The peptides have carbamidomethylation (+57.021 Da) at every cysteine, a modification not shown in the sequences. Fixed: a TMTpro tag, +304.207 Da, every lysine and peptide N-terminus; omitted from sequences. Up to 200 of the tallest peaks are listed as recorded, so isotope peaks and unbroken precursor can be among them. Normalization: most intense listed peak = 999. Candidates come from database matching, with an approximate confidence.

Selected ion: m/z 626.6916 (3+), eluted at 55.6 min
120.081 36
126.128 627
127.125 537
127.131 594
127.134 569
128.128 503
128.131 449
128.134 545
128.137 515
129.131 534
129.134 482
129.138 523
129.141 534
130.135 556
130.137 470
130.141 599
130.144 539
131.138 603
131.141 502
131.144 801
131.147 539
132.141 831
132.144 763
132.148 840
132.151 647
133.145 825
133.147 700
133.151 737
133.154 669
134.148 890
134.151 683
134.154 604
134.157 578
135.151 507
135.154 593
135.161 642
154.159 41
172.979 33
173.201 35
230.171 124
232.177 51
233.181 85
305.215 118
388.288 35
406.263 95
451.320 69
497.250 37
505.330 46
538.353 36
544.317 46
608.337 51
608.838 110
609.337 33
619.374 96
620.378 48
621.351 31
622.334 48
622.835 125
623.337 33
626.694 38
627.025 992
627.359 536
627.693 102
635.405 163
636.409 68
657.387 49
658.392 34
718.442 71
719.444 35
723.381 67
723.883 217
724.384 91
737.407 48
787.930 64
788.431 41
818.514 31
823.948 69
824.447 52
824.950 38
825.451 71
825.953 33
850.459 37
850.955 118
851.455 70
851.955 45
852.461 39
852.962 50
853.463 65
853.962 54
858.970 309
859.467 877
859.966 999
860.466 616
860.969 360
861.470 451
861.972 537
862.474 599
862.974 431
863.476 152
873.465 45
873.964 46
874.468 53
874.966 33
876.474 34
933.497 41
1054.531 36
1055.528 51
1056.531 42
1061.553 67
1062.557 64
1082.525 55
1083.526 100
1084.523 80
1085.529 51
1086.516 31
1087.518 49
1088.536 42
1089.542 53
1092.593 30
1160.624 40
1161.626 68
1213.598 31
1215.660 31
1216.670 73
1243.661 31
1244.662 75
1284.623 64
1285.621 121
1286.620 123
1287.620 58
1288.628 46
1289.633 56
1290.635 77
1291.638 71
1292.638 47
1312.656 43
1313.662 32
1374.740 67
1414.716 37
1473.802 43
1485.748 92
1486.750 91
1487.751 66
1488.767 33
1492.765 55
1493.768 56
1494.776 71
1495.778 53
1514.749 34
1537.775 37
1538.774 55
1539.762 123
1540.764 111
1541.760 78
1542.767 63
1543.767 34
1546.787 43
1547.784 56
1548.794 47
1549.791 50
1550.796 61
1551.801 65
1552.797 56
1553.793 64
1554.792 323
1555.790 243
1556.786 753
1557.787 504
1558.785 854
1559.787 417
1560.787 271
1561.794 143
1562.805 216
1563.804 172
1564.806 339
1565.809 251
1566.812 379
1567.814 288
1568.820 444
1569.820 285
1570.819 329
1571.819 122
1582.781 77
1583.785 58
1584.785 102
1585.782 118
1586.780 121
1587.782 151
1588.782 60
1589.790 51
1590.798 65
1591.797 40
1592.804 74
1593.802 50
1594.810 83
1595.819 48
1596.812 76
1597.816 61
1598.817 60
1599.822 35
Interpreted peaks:
mz,ion
134.148,reporter
132.148,reporter
132.141,reporter
133.145,reporter
131.144,reporter
132.144,reporter
133.151,reporter
133.147,reporter
134.151,reporter
133.154,reporter
132.151,reporter
135.161,reporter
126.128,reporter
134.154,reporter
131.138,reporter
130.141,reporter
127.131,reporter
135.154,reporter
134.157,reporter
127.134,reporter
130.135,reporter
128.134,reporter
130.144,reporter
131.147,reporter
127.125,reporter
129.141,reporter
129.131,reporter
129.138,reporter
128.137,reporter
135.151,reporter
128.128,reporter
131.141,reporter
129.134,reporter
130.137,reporter
128.131,reporter
635.405,y3
305.215,whole tag
619.374,b3
406.263,b1
718.442,b4
451.320,y1
636.409,y3 13C
1061.553,y6
1062.557,y6 13C
620.378,b3 13C
505.330,b2
933.497,y5
1160.624,y7
626.694,precursor³⁺
538.353,y2
120.081,imm(F)
719.444,b4 13C
1243.661,b8
621.351,y8-H2O²⁺
1215.660,a8
Candidate: TVNVVQFEPSK, carrying a sodium ion in place of a proton (+21.982 Da) at an undetermined site (confidence 40%); or something unlisted (confidence 60%)

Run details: Material from Homo sapiens was analysed. Experimental condition: material: cells. Protein cleavage by trypsin. Dissociation method: HCD.